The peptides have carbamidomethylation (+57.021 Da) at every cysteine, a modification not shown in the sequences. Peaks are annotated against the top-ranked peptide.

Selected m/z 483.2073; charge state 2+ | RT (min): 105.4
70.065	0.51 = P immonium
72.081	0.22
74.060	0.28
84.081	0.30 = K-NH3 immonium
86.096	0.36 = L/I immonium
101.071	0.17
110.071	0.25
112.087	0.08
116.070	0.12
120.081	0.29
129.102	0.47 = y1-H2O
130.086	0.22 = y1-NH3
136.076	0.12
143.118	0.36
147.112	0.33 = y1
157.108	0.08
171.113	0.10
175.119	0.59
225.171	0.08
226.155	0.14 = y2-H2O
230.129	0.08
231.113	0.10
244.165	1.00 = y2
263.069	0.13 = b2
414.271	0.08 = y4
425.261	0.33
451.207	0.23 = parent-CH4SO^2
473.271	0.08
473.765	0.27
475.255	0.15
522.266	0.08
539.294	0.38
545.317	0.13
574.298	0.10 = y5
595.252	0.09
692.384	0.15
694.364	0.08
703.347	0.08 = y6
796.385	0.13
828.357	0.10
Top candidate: M[Oxidation]DECGLPK [near certain, 99%]
Chemical formula: C38H64N10O15S2
Calculated monoisotopic mass: 964.3994 Da
Precursor error: +0.7 ppm
Explained intensity: 45%
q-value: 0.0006
Source protein: Bifunctional DNA-directed RNA polymerase subunit beta-beta' (rpoBC, O25806)
Protein positions: 1752-1759
Organism: Helicobacter pylori
Precursor neutral mass: 964.400 Da

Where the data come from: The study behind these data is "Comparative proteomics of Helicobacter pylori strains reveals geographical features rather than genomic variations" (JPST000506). Enzyme used for proteolysis: trypsin.